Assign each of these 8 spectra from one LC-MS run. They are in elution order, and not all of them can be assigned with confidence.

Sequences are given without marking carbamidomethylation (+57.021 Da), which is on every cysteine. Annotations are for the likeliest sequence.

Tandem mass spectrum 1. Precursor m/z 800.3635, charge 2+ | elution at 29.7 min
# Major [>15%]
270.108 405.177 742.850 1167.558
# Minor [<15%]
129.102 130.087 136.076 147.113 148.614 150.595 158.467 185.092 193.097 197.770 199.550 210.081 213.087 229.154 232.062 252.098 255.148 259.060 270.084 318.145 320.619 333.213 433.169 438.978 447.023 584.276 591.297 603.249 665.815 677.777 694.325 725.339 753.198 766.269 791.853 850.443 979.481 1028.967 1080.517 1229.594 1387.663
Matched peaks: 147.113 (y1 +K), 333.213 (y3 +SV), 591.297 (y5 +EE), 850.443 (y7 +MK), 979.481 (y8 +E), 1080.517 (y9 +T), 1167.558 (y10 +S), 584.276 (y10^2), 665.815 (y11^2 +Y), 694.325 (y12^2 +G), 742.850 (y13^2 +P), 213.087 (b2 +DP), 270.108 (b3 +G), 433.169 (b4 +Y), 677.777 (b12^2), 129.102 (y1-H2O), 130.087 (y1-NH3), 229.154 (y2-NH3), 252.098 (b3-H2O), 603.249 (b6-H2O), 185.092 (a2), 405.177 (a4), 791.853 (p-NH3^2), 318.145 (int PGY), 136.076 (immonium Y)
Candidate peptides:
- DPGYSTEMKEESVK - high, 99%

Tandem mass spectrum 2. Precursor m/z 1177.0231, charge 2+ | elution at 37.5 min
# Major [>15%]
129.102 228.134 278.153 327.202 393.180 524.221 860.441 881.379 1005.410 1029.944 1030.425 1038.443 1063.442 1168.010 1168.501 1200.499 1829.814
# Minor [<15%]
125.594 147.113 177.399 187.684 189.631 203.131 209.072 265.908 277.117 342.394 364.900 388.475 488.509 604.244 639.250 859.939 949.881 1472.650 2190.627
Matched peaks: 147.113 (y1 +K), 278.153 (y2 +M), 393.180 (y3 +D), 524.221 (y4 +M), 639.250 (y5 +D), 881.379 (y7 +NK), 1200.499 (y10 +GFD), 949.881 (y16^2), 228.134 (b2 +IN), 327.202 (b3 +V), 1472.650 (b13), 1829.814 (b16 +NKD), 1038.443 (b18^2 +MD), 129.102 (y1-H2O), 1005.410 (y17-NH3^2), 1168.010 (p-H2O^2), 1168.501 (p-NH3^2)
Candidate peptides:
- INVQFNNGEHGFDNKDMDMK - high, 99%

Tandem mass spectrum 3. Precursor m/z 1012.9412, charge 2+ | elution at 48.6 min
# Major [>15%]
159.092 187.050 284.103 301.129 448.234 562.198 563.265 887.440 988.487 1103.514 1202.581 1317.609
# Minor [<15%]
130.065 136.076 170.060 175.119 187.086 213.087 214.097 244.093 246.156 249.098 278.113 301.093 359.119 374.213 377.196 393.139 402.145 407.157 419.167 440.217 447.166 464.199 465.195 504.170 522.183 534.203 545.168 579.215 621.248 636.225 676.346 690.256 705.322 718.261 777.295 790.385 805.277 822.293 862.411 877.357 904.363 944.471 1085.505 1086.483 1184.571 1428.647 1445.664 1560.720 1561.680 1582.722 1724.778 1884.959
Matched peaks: 175.119 (y1 +R), 246.156 (y2 +A), 377.196 (y3 +M), 448.234 (y4 +A), 563.265 (y5 +D), 676.346 (y6 +L), 790.385 (y7 +N), 887.440 (y8 +P), 988.487 (y9 +T), 1103.514 (y10 +D), 1202.581 (y11 +V), 1317.609 (y12 +D), 1445.664 (y13 +Q), 301.129 (b2 +WN), 579.215 (b4 +YD), 1085.505 (y10-H2O), 1086.483 (y10-NH3), 1184.571 (y11-H2O), 1428.647 (y13-NH3), 284.103 (b2-NH3), 447.166 (b3-NH3), 562.198 (b4-NH3), 690.256 (b5-NH3), 805.277 (b6-NH3), 244.093 (int DQ), 278.113 (int NY), 359.119 (int DQD), 393.139 (int NYD), 407.157 (int YDQ), 522.183 (int YDQD), 136.076 (immonium Y), 159.092 (immonium W)
Candidate peptides:
- WNYDQDVDTPNLDAMAR picked at isotope +1 - fairly high, 90%

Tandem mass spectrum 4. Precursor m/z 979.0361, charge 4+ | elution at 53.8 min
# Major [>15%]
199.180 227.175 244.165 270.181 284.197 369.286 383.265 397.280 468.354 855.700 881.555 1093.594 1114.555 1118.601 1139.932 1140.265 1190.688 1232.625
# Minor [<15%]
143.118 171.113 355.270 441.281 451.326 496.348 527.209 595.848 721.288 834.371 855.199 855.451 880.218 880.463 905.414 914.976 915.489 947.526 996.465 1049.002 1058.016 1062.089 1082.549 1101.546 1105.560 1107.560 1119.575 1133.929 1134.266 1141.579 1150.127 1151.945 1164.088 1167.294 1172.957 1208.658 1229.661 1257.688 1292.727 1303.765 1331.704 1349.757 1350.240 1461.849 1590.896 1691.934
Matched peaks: 244.165 (y2 +PK), 881.555 (y8), 441.281 (y8^2), 1190.688 (y11 +PPD), 595.848 (y11^2), 1303.765 (y12 +L), 1461.849 (y14 +SA), 1590.896 (y15 +E), 1691.934 (y16 +T), 1093.594 (y20^2), 1150.127 (y21^2 +L), 1139.932 (y32^3), 1172.957 (y33^3 +V), 1229.661 (y35^3 +GI), 227.175 (b2 +LL), 284.197 (b3 +G), 397.280 (b4 +I), 496.348 (b5 +V), 199.180 (a2), 369.286 (a4), 468.354 (a5), 143.118 (int LG-CO), 171.113 (int LG), 270.181 (int GIV), 383.265 (int LGIV), 527.209 (int PEAND), 1140.265 (y32^3+i)
Candidate peptides:
- LLGIVPEANDGHLATLLPM(+15.99)LHTESALPPDGRPTLLPK - fairly high, 90%

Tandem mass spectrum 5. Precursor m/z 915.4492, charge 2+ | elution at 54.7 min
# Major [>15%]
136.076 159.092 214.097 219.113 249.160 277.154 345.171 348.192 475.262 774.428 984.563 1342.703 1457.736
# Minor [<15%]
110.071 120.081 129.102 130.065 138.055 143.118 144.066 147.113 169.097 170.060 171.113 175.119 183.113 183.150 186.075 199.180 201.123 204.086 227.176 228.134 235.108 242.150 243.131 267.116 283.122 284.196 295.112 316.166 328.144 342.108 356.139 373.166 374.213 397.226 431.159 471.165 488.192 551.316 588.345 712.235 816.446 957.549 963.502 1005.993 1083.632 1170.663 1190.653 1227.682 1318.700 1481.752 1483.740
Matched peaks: 175.119 (y1 +R), 374.213 (y3 +AQ), 475.262 (y4 +T), 588.345 (y5 +I), 774.428 (y6 +W), 984.563 (y8 +PI), 1083.632 (y9 +V), 1170.663 (y10 +S), 1227.682 (y11 +G), 1342.703 (y12 +N(+0.98)), 1457.736 (y13 +D), 373.166 (b2 +WW), 488.192 (b3 +D), 345.171 (a2), 397.226 (int PIW), 159.092 (immonium W)
Candidate peptides:
- WWDN(+0.98)GSVPIWITAQR - high, 99%

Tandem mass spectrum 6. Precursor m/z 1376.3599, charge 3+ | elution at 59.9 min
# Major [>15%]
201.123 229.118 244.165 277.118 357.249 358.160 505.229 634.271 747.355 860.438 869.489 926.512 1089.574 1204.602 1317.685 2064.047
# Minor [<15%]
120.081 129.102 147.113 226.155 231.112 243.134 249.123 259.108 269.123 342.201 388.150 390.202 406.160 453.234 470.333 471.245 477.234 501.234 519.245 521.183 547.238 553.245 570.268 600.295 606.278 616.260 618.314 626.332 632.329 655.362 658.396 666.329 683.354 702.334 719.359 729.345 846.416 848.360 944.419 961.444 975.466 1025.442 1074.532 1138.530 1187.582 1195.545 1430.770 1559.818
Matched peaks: 147.113 (y1 +K), 244.165 (y2 +P), 357.249 (y3 +L), 470.333 (y4 +L), 658.396 (y6 +GM), 869.489 (y8 +PN), 926.512 (y9 +G), 1089.574 (y10 +Y), 1204.602 (y11 +D), 1317.685 (y12 +L), 1430.770 (y13 +L), 1559.818 (y14 +E), 2064.047 (b17), 129.102 (y1-H2O), 226.155 (y2-H2O), 1187.582 (y11-NH3), 201.123 (int DL-CO), 229.118 (int DL), 231.112 (int FT-H2O), 243.134 (int IE), 249.123 (int FT), 259.108 (int EF-H2O), 269.123 (int GPN), 277.118 (int EF), 342.201 (int LVE), 358.160 (int DIE), 388.150 (int EFE-H2O), 390.202 (int IEF), 406.160 (int EFE), 471.245 (int ELLD), 505.229 (int DIEF), 519.245 (int IEFE), 626.332 (int PNGMLL), 120.081 (immonium F)
Candidate peptides:
- RAGDLVEFHKFPN(+0.98)FTFRDIEFELLDYGPNGMLLPK - medium, 75%
- RAGDLVEFHKFPNFTFRDIEFELLDYGPNGMLLPK picked at isotope +1 - very low, 10%
- R(+0.98)AGDLVEFHKFPNFTFRDIEFELLDYGPNGMLLPK - very low, 5%

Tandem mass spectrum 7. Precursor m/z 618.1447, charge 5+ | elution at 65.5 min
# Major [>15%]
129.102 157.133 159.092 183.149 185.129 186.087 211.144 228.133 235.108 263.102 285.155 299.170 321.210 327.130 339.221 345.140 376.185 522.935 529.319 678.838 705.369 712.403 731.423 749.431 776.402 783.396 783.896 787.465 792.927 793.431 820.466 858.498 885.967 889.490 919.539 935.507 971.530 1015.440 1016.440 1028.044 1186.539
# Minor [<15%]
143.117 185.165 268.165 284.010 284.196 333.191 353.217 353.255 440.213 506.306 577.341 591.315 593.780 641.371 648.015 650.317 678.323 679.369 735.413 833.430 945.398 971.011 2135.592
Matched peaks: 333.191 (y2 +WK), 529.319 (y4 +PV), 971.530 (y8), 735.413 (y12^2), 792.927 (y13^2 +D), 885.967 (y14^2 +W), 935.507 (y15^2 +V), 971.011 (y16^2 +A), 1028.044 (y17^2 +N), 506.306 (b5), 577.341 (b6 +A), 749.431 (b8 +TA), 820.466 (b9 +A), 919.539 (b10 +V), 731.423 (b8-H2O), 129.102 (a2), 284.196 (int AVL), 285.155 (int NAV), 299.170 (int LNA), 159.092 (immonium W), 793.431 (y13^2+i)
Candidate peptides:
- GVVHLATAAVLNAVWDLWAKQEGKPVWK - high, 99%

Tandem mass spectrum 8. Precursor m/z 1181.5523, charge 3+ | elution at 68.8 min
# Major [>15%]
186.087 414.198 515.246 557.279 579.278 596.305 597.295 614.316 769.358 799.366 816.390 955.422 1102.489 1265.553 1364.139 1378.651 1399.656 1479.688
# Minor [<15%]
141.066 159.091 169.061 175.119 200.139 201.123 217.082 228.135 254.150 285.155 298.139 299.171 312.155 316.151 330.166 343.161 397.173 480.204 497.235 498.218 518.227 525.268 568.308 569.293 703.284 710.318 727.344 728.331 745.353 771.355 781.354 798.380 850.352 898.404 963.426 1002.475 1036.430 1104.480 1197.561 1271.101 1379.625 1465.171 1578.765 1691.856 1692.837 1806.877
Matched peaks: 175.119 (y1 +R), 557.279 (y5), 769.358 (y7 +PD), 898.404 (y8 +E), 955.422 (y9 +G), 1102.489 (y10 +F), 1265.553 (y11 +Y), 1378.651 (y12 +L), 1479.688 (y13 +T), 1578.765 (y14 +V), 1691.856 (y15 +L), 1806.877 (y16 +D), 1197.561 (y21^2), 1271.101 (y22^2 +F), 1364.139 (y23^2 +W), 1399.656 (y24^2 +A), 1465.171 (y25^2 +M), 186.087 (b2 +AN), 299.171 (b3 +I), 414.198 (b4 +D), 515.246 (b5 +T), 614.316 (b6 +V), 745.353 (b7 +M), 816.390 (b8 +A), 1002.475 (b9 +W), 1379.625 (b12 +FTE), 169.061 (b2-NH3), 397.173 (b4-NH3), 497.235 (b5-H2O), 498.218 (b5-NH3), 596.305 (b6-H2O), 597.295 (b6-NH3), 727.344 (b7-H2O), 728.331 (b7-NH3), 798.380 (b8-H2O), 799.366 (b8-NH3), 200.139 (int NI-CO), 201.123 (int TV), 217.082 (int DT), 228.135 (int NI), 298.139 (int DTV-H2O), 312.155 (int IDT-H2O), 316.151 (int DTV), 330.166 (int IDT), 343.161 (int NID), 525.268 (int TLYF), 159.091 (immonium W)
Candidate peptides:
- ANIDTVMAWFTEEDLDLVTLYFGEPDSTGHR - high, 99%

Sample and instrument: Organism of origin: Homo sapiens. The protease used was trypsin. Fragmented using HCD.